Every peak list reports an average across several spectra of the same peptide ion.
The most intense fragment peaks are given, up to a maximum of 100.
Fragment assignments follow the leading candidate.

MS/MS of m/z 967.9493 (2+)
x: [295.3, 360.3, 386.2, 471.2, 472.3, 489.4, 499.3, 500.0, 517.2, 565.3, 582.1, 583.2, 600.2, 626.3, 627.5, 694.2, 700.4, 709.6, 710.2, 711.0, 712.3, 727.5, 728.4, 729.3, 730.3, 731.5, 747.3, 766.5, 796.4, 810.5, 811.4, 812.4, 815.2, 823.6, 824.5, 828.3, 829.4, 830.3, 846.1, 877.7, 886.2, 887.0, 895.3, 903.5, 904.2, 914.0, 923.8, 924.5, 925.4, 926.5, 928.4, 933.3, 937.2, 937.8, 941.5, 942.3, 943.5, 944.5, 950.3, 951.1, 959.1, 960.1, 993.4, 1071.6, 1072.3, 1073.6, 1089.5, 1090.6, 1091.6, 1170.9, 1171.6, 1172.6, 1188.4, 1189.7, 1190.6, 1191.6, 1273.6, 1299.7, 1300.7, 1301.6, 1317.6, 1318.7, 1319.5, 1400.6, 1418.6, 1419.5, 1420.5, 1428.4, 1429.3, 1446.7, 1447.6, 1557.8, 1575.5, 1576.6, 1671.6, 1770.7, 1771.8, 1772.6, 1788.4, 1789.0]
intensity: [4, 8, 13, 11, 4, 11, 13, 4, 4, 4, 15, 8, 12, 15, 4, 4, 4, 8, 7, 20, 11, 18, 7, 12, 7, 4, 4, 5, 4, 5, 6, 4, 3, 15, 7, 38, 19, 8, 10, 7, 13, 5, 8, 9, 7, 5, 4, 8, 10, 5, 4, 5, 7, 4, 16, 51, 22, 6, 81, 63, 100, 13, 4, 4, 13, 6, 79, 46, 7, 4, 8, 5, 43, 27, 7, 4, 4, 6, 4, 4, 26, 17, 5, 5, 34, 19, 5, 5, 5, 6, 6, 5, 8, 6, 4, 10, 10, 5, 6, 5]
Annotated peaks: 360.3 -> y3 +NVK, 489.4 -> y4 +E, 626.3 -> y5 +H, 727.5 -> y6 +T, 942.3 -> y8 +NT, 1089.5 -> y9 +F, 1188.4 -> y10 +V, 1317.6 -> y11 +E, 1418.6 -> y12 +T, 766.5 -> y13++ +L, 823.6 -> y14++ +N, 903.5 -> y15++ +C[Carbamidomethyl], 517.2 -> b4, 747.3 -> b6 +TE, 993.4 -> b8 +VF, 1446.7 -> b12, 1575.5 -> b13 +E, 471.2 -> y4-H2O, 811.4 -> y7-NH3, 925.4 -> y8-NH3, 1171.6 -> y10-NH3, 1400.6 -> y12-H2O, 386.2 -> b3-H2O, 600.2 -> b5-H2O, 729.3 -> b6-H2O, 1671.6 -> b14-H2O, 1770.7 -> b15-H2O, 828.3 -> y7 or b7-H2O, 959.1 -> parent-H2O++, 472.3 -> y4-H2O isotope, 728.4 -> y6 isotope, 812.4 -> y7-NH3 isotope, 926.5 -> y8-NH3 isotope, 1090.6 -> y9 isotope, 1172.6 -> y10-NH3 isotope, 1318.7 -> y11 isotope, 1419.5 -> y12 isotope, 1447.6 -> b12 isotope, 1576.6 -> b13 isotope, 1771.8 -> b15-H2O isotope
Top candidate: EC[Carbamidomethyl]NLTEVFNTTHENVK
Est. probability: 99%
PTMs: carbamidomethylation on C2
Calculated mass: 1933.8840 Da
Intensity explained: 55%
Protein's organism: Schizosaccharomyces pombe
Stretches of unproven order: N9-T10, N14-K16

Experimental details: The sample was taken from Schizosaccharomyces pombe. Fragmentation type: CID. Fragments were measured at unit resolution, so match them within 0.5 m/z.